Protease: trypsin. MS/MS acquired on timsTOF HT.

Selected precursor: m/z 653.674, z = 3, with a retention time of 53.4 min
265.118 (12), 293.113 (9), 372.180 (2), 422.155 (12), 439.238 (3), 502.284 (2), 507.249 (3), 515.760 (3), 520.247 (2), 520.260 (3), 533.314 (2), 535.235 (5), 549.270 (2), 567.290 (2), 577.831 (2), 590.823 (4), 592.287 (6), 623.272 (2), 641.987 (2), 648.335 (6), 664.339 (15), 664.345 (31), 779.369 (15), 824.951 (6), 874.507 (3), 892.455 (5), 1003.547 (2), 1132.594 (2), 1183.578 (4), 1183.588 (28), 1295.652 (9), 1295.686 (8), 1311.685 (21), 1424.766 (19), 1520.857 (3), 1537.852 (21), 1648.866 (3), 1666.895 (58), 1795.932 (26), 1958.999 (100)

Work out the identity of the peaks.
567.29	y4
664.34	y5 +P
779.37	y6 +D
892.46	y7 +L
1183.59	y10 +PGH
1311.69	y11 +K
1424.77	y12 +L
1537.85	y13 +L
1666.90	y14 +E
1795.93	y15 +E
293.11	b2 +YE
422.16	b3 +E
535.24	b4 +L
590.82	b10^2+
824.95	y14-H2O^2+
265.12	a2
507.25	a4
1959.00	precursor
372.18	int. EEL

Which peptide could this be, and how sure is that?
* YEELLKPGHLDPQYTR [99%]

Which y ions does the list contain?
y4, y5, y6, y7, y10, y11, y12, y13, y14 and y15.

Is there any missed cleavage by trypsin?
There are none.

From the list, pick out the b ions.
b2, b3, b4 and b10.

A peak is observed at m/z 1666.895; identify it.
What appears at m/z 1666.895 is y14, namely the last 14 residues (ELLKPGHLDPQYTR), charge 1+.